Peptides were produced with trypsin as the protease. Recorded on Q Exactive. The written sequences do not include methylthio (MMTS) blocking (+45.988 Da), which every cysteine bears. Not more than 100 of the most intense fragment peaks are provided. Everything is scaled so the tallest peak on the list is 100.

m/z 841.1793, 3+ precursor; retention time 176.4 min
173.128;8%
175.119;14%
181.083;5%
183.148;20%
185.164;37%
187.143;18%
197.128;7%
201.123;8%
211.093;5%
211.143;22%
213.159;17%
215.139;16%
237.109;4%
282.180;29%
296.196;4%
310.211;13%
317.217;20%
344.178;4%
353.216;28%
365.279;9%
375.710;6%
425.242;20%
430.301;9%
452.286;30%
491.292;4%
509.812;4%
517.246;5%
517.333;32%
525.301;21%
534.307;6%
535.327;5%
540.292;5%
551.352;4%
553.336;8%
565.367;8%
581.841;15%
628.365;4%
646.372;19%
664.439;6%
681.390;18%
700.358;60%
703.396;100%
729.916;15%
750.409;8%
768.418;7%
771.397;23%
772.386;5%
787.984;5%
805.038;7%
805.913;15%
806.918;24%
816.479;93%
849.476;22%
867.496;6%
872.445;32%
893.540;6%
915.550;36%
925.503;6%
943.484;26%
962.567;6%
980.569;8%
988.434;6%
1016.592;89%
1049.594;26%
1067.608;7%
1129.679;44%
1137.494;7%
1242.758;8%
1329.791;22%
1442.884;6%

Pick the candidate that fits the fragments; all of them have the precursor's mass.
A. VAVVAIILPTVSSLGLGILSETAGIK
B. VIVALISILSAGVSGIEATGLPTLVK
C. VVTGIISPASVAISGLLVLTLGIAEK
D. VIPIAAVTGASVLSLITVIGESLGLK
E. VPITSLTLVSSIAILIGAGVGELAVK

It's D: VIPIAAVTGASVLSLITVIGESLGLK. Counting the matched b and y ions gives 1 for A, 1 for B, 0 for C, 18 for D and 4 for E.

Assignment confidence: 99%
Assigned peaks: 703.396 y7+; 816.479 y8+; 1016.592 y10+; 1129.679 y11+; 185.164 a2+; 915.550 y9+; 517.333 y5+; 452.286 PIAAV internal; 282.180 PIA internal; 353.216 PIAA internal; 211.143 IP internal; 1329.791 y13+; 183.148 IP-CO internal; 317.217 y3+; 646.372 y6+; 187.143 IT-CO internal; 213.159 b2+; 215.139 IT internal; 310.211 b3+; 430.301 y4+; 173.128 VT-CO internal; 201.123 VT internal; 980.569 b11+; 1242.758 y12+; 553.336 PIAAVT internal; 565.367 b6+; 197.128 IT-H2O internal; 893.540 b10+; 962.567 b11-H2O+; 1442.884 y14+; 664.439 b7+; 628.365 y6-H2O+